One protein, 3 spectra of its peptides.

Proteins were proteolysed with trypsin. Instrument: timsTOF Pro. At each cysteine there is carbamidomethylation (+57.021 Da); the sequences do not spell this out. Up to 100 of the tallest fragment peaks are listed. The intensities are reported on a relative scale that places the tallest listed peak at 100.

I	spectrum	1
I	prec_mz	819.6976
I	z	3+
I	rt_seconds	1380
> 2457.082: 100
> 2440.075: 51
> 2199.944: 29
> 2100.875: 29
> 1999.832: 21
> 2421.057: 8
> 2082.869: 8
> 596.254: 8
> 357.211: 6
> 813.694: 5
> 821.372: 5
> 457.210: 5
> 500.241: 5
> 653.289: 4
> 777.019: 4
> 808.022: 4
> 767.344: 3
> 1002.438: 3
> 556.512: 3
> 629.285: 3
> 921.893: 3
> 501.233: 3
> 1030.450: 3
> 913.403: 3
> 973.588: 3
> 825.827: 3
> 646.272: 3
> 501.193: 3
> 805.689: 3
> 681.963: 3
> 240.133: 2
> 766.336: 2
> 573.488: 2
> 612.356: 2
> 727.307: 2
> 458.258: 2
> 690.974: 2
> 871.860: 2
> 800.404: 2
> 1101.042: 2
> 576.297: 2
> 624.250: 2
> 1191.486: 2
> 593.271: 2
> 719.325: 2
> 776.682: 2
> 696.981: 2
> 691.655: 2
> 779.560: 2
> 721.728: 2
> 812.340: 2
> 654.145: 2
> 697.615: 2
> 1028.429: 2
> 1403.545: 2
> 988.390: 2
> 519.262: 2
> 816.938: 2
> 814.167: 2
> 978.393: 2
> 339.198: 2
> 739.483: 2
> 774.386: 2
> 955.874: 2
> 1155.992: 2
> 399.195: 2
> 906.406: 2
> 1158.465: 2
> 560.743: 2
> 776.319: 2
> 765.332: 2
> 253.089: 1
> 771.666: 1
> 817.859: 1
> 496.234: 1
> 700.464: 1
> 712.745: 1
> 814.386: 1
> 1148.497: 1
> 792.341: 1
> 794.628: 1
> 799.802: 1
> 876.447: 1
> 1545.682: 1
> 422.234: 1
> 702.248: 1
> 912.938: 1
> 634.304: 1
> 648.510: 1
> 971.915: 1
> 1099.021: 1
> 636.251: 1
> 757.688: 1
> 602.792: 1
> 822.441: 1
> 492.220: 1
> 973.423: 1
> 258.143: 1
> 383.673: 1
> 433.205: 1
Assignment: EKVTGTTTGYNNYDFHETHDK
Estimated probability: 99%
Peak labels:
2457.08	precursor
2199.94	y19
2100.88	y18
1999.83	y17
2082.87	y18-H2O
596.25	y9²⁺
357.21	b3
813.69	precursor-H2O³⁺
457.21	y7²⁺
500.24	y4
777.02	y20³⁺ isotope
629.29	y5
913.40	y7
240.13	b2-H2O
766.34	y6
458.26	b4
800.40	b8-H2O
1191.49	y9
776.68	y20³⁺
1028.43	y8
339.20	b3-H2O
1155.99	b20²⁺
399.20	y3
906.41	b16-NH3²⁺
971.92	y16²⁺
258.14	b2
383.67	y6²⁺

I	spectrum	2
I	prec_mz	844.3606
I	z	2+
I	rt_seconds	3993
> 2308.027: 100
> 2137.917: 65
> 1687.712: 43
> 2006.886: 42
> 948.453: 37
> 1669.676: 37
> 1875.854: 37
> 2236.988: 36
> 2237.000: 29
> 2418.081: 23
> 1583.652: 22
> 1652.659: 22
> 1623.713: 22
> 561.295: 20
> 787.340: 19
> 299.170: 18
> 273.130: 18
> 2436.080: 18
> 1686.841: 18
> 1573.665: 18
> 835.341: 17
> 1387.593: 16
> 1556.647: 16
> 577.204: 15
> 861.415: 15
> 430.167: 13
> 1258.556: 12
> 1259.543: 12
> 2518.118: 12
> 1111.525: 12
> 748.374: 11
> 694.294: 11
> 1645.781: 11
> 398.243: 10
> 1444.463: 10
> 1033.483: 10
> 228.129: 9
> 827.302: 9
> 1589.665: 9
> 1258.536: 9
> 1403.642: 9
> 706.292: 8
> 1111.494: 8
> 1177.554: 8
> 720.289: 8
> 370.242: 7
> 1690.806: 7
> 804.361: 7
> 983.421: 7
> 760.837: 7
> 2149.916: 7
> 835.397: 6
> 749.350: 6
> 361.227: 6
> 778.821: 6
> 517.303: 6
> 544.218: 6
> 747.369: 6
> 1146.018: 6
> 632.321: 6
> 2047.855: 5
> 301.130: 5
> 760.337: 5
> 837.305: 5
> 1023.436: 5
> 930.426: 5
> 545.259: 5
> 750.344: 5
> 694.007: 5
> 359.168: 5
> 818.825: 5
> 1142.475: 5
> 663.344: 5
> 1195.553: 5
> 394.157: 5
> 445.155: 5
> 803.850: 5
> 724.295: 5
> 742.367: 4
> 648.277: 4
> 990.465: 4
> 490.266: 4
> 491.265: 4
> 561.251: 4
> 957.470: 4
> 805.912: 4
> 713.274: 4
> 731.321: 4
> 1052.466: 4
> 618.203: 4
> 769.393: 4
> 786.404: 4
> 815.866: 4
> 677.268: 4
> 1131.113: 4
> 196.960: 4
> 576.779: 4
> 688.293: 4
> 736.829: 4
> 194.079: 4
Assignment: NWEM[Oxidation]YSNWAESVR
Estimated probability: 99%
Peak labels:
1687.71	precursor
948.45	y8
561.30	y5
787.34	y12²⁺
273.13	a2
1573.67	y12
835.34	precursor-H2O²⁺
1387.59	y11
1556.65	y12-NH3
577.20	b4
861.42	y7
430.17	b3
1258.56	y10
1111.53	y9
694.29	y11²⁺
827.30	b6
778.82	y12-NH3²⁺
747.37	y6
301.13	b2
930.43	y8-H2O
490.27	y4

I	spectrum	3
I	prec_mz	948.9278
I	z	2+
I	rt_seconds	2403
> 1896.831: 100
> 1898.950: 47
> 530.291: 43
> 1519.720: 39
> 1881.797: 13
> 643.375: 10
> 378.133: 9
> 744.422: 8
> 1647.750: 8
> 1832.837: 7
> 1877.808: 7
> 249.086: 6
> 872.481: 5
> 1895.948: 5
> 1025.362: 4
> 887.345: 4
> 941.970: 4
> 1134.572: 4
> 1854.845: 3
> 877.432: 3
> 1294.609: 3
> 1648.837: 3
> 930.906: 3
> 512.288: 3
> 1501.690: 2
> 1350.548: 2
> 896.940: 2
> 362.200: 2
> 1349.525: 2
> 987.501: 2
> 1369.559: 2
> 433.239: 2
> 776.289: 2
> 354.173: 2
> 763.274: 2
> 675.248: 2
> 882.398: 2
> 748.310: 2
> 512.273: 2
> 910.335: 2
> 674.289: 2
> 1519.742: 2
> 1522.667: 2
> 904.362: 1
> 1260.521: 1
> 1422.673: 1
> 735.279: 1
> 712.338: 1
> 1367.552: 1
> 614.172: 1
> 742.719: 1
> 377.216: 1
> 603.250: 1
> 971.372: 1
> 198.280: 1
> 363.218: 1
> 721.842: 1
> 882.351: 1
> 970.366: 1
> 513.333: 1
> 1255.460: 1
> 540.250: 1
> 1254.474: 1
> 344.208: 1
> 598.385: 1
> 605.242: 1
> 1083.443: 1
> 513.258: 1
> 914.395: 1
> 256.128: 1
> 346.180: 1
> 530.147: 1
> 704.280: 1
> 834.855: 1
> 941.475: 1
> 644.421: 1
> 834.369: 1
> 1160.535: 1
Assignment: TM[Oxidation]EPQCFDQTLPASQK
Estimated probability: 99%
Peak labels:
1896.83	precursor
530.29	y5
1519.72	y13
643.38	y6
378.13	b3
744.42	y7
249.09	b2
872.48	y8
1025.36	b8
1134.57	y10
1294.61	y11
512.29	y5-H2O
1501.69	y13-H2O
1350.55	b11-NH3
362.20	y3
1349.53	b11-H2O
987.50	y9
433.24	y4
763.27	b6
910.34	b7
1422.67	y12
735.28	a6
1367.55	b11
603.25	b5
882.35	a7
1254.47	b10
513.26	y5-NH3
256.13	PAS internal

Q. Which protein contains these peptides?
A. Complement component C7 (c7a, A0A8C9X028, Sander lucioperca).

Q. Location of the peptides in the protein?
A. EKVTGTTTGYNNYDFHETHDK (218-238), NWEMYSNWAESVR (394-406), TMEPQCFDQTLPASQK (533-548).

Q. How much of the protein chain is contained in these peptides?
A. Together they cover 50 out of 821 residues (6%).